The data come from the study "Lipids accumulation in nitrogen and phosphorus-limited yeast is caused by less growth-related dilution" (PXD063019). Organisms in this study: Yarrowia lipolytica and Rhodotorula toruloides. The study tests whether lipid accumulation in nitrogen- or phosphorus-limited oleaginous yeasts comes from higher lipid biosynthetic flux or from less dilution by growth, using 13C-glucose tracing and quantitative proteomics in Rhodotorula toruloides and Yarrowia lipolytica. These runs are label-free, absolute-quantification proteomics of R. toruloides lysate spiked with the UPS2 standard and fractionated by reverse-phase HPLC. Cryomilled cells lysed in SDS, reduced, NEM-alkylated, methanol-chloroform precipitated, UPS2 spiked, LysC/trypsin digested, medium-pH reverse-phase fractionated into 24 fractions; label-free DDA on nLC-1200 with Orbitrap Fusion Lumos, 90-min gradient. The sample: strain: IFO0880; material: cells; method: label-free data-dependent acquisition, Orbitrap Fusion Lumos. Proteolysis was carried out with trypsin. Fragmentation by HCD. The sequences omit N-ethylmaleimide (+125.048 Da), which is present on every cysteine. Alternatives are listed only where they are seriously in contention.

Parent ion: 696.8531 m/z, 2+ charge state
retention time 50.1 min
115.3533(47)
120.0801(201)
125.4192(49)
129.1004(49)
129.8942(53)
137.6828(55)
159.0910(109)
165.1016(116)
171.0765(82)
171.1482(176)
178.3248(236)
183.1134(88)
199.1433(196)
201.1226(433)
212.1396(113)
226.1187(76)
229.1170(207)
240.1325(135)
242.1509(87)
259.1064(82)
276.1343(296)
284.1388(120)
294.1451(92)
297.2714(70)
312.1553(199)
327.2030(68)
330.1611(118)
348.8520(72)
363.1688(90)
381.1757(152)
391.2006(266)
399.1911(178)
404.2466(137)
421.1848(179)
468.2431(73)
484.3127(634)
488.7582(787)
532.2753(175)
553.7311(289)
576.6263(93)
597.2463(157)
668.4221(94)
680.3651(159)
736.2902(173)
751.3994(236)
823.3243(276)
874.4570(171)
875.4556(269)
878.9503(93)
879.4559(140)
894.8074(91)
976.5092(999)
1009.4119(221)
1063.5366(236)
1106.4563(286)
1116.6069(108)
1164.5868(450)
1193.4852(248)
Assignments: 404.25 y4+; 680.37 y6+; 751.40 y7+; 879.46 y8+; 976.51 y9+; 488.76 y9++; 1063.54 y10+; 532.28 y10++; 1164.59 y11+; 229.12 b2+; 330.16 b3+; 129.10 y1-H2O+; 312.16 b3-H2O+; 399.19 b4-H2O+; 201.12 a2+; 226.12 int. PQ; 120.08 imm F
Ranked matches:
1) EVTSPQAFEGLSK [99%]
Elemental formula: C61H97N15O22 | Bond coverage: 7 of 12 | Neutral mass: 1391.692 Da | Cleavage: one end was not made by the enzyme